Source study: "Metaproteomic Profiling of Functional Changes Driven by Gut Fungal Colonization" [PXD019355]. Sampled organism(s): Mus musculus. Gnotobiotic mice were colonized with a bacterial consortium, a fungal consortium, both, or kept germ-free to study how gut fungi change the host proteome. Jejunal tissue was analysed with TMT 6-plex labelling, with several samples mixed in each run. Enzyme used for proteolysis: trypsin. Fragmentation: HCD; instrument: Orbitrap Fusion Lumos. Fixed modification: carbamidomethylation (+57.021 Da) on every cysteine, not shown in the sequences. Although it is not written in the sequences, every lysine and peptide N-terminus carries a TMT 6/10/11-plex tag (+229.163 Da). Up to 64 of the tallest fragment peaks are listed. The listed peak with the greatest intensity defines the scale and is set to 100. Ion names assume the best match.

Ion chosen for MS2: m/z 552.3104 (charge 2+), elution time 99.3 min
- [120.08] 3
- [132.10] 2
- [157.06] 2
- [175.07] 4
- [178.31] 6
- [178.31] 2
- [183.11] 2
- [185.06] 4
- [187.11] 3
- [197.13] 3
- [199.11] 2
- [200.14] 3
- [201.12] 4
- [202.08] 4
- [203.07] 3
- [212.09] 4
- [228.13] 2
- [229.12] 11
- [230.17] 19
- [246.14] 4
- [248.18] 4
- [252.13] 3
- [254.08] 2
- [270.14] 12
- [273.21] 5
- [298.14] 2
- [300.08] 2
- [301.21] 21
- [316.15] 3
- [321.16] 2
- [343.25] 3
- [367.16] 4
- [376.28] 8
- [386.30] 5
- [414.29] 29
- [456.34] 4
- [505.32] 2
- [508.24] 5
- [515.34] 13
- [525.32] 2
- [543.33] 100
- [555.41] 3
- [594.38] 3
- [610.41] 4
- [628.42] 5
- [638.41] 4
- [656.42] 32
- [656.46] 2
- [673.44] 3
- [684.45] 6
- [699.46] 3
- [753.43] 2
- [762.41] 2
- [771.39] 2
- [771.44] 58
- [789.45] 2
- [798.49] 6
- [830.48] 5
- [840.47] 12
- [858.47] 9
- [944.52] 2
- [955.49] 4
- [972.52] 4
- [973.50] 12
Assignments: y1 +L at 132.10; y2 +N at 246.14; b1 +A at 301.21; b2 +L at 414.29; b3 +E at 543.33; b4 +L at 656.42; b5 +D at 771.44; b6 +S at 858.47; b7 +N at 972.52; y2-H2O at 228.13; y2-NH3 at 229.12; y3-NH3 at 316.15; b3-H2O at 525.32; b4-H2O at 638.41; b5-H2O at 753.43; b6-H2O at 840.47; b7-NH3 at 955.49; a1 at 273.21; a2 at 386.30; a3 at 515.34; a4 at 628.42; a6 at 830.48; a7 at 944.52; internal-DS-CO at 175.07; internal-DS-H2O at 185.06; internal-SN at 202.08; internal-DS at 203.07; intact tag at 230.17
Possible identities:
  ALELDSNL, confident
Elemental formula: C45[13C]4H83N10[15N]O17; Monoisotopic mass: 1102.6073 Da; Mass error: -0.9 ppm; Share of listed intensity explained: 73%; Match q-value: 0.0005; Protein's organism: Mus musculus; Measured neutral mass: 1102.606 Da; Peptide ends: one end was not made by the enzyme